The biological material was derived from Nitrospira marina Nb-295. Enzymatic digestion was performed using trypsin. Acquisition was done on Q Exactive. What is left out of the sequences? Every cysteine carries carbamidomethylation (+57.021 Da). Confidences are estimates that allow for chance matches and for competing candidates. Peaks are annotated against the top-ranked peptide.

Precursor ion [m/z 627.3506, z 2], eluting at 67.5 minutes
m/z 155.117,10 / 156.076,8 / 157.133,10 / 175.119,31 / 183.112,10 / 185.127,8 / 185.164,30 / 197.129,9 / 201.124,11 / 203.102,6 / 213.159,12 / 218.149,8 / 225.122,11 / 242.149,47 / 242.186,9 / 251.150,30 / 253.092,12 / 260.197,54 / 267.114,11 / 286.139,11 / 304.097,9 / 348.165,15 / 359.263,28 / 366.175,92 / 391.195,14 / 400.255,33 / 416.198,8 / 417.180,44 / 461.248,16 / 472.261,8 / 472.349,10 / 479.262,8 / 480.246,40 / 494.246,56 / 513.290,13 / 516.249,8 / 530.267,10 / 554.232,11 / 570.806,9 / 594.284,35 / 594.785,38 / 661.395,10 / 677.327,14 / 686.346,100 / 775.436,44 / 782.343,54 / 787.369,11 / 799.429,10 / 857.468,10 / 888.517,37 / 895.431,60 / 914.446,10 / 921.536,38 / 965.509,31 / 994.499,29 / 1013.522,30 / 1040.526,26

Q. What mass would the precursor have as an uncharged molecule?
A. That works out to 1252.687 Da: (m/z − 1.00728) × 2.

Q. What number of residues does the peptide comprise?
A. The peptide has 10 residues.

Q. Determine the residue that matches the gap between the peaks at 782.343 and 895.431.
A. A gap of 113.088 fits leucine or isoleucine (L/I), residue mass 113.084.

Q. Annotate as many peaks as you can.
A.
| m/z | ion |
|---|---|
| 201.12 | a2 |
| 242.19 | y2-H2O |
| 260.20 | y2 |
| 348.17 | b3-H2O |
| 359.26 | y3 |
| 366.18 | b3 |
| 417.18 | internal ICE(me) |
| 461.25 | b4-H2O |
| 472.35 | y4 |
| 479.26 | b4 |
| 513.29 | y8++ |
| 516.25 | internal CE(me)IV |
| 570.81 | y9++ |
| 775.44 | y6 |
| 782.34 | b6 |
| 888.52 | y7 |
| 895.43 | b7 |
| 994.50 | b8 |

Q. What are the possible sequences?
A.
1. LDHICE(me)IVLK, 0.90

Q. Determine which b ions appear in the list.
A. b3, b4, b6, b7 and b8.

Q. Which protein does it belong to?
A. Putative Aldolase, class II (NIDE0966, D8PBW9, Nitrospira defluvii), residues 189 to 198; it is shared, with other genes numbering 1.

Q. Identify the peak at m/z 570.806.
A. The peak at m/z 570.806 is the ion y9++, which here means the last 9 residues (DHICEIVLK), charge 2+.

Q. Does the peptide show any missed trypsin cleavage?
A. None present.